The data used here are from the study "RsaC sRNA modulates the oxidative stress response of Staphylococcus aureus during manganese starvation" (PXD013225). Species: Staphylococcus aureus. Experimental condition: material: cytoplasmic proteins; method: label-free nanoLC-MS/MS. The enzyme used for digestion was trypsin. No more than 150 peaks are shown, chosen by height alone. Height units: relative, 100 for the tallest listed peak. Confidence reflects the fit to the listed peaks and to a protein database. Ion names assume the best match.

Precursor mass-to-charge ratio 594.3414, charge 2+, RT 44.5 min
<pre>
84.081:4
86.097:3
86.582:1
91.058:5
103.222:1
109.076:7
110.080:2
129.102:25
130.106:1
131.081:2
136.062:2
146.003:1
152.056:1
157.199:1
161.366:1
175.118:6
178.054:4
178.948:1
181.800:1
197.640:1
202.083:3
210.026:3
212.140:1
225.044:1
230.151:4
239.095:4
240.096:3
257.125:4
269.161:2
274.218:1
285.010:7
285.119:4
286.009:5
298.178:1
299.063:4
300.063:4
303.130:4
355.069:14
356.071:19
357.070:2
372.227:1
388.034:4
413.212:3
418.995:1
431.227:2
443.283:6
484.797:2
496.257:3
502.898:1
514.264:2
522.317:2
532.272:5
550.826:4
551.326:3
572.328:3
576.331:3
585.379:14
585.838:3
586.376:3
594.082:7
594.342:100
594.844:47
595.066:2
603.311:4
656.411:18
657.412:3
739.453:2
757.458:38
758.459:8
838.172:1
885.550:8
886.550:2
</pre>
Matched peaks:
immonium K-NH3	84.081
immonium L/I	86.097
y1+	175.118
b3+	202.083
TK-H2O internal	212.140
TK internal	230.151
b4-H2O+	285.119
PVT internal	298.178
b4+	303.130
y3-NH3+	372.227
b5-H2O+	413.212
b5+	431.227
y8++	443.283
y9-H2O++	484.797
b6-H2O+	514.264
y10++	522.317
b6+	532.272
y11++	550.826
y11++ isotope	551.326
y5+	585.379
precursor++	594.342
precursor++ isotope	594.844
b7+	603.311
y6+	656.411
y6+ isotope	657.412
y7-H2O+	739.453
y7+	757.458
y7+ isotope	758.459
y8+	885.550
y8+ isotope	886.550
Peptide matches:
  SGGTKTAPVTIR: very high, 99%
Modified residues: none
Error: +1.1 ppm
Bonds covered: 8 of 11
Measured neutral mass: 1186.668 Da
Residues the ladder does not order: P8-I11